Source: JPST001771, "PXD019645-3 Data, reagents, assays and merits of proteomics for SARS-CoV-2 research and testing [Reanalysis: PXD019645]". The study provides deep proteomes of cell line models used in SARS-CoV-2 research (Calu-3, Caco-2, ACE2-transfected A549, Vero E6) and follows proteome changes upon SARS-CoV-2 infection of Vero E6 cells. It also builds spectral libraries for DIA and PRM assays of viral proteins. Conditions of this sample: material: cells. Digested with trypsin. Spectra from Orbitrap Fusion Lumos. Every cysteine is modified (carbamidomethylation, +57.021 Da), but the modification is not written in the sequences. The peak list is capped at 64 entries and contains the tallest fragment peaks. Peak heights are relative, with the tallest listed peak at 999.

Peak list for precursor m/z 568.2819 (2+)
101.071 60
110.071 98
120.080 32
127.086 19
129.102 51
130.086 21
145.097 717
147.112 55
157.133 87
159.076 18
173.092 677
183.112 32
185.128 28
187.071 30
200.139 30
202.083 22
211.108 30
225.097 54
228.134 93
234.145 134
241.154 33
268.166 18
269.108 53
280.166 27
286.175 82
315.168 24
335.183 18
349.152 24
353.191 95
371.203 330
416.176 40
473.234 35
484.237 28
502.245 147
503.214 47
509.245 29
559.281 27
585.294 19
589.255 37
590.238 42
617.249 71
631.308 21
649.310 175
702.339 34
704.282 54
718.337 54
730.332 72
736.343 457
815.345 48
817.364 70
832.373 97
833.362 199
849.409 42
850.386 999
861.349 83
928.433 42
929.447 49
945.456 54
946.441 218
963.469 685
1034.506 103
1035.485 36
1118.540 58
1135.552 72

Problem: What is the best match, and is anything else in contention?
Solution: TALNSFMHSK (99%)

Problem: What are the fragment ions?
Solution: 110.071: immonium H | 120.080: immonium F | 129.102: y(1)-H2O | 130.086: y(1)-NH3 | 145.097: a(2) | 147.112: y(1) | 157.133: int. AL-CO | 173.092: b(2) | 185.128: int. AL | 200.139: int. LN-CO | 202.083: int. NS | 225.097: int. HS | 228.134: int. LN | 234.145: y(2) | 268.166: b(3)-H2O | 269.108: int. MH | 286.175: b(3) | 315.168: int. LNS | 349.152: int. NSF | 353.191: y(3)-H2O | 371.203: y(3) | 416.176: int. FMH | 473.234: y(8)-H2O²⁺ | 484.237: y(4)-H2O | 502.245: y(4) | 509.245: y(9)-NH3²⁺ | 559.281: prec-H2O²⁺ | 649.310: y(5) | 718.337: y(6)-H2O | 736.343: y(6) | 832.373: y(7)-H2O | 833.362: y(7)-NH3 | 850.386: y(7) | 945.456: y(8)-H2O | 946.441: y(8)-NH3 | 963.469: y(8) | 1034.506: y(9) | 1135.552: prec

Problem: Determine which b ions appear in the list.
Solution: b2 and b3.